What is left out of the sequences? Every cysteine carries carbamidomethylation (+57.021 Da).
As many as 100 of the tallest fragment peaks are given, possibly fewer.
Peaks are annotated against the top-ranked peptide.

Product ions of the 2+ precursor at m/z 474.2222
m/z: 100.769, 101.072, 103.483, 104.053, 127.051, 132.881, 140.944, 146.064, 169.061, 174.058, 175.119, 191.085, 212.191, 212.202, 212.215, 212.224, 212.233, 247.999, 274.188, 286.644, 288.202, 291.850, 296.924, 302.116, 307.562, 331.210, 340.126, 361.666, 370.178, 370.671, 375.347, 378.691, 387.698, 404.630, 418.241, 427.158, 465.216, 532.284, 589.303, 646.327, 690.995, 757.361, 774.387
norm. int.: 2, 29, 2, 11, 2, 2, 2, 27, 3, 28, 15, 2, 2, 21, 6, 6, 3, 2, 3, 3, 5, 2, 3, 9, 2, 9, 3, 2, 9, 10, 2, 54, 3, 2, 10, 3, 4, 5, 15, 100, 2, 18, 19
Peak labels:
  175.12 y1 +R
  274.19 y2 +V
  331.21 y3 +G
  418.24 y4 +S
  532.28 y5 +N
  589.30 y6 +G
  646.33 y7 +G
  774.39 y8 +Q
  387.70 y8++
  174.06 b1 +[Acetyl]-M
  302.12 b2 +Q
  286.64 y6-NH3++
  757.36 y8-NH3
  378.69 y8-H2O++
  146.06 a1
  465.22 prec-H2O++
  101.07 imm(Q)
  104.05 imm(M)
Peptide: [Acetyl]-MQGGNSGVR
Confidence in the match: 0.99
Modified residues: acetylation on the N-terminus
Molecular formula: C36H62N14O14S
Precursor error: +0.8 ppm
Explained intensity: 78%
Bond coverage: 8 of 8
Protein match: Eukaryotic translation initiation factor 2-alpha kinase 1 (EIF2AK1, Q9BQI3)
Position in protein: 1-9
Taxon: Homo sapiens
Stretches of unproven order: none

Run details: Species sampled: Homo sapiens. Sample conditions: strain: U2OS; material: cells; method: Q Exactive HF; fraction: F0. Cleaved with trypsin. The data were collected using HCD fragmentation.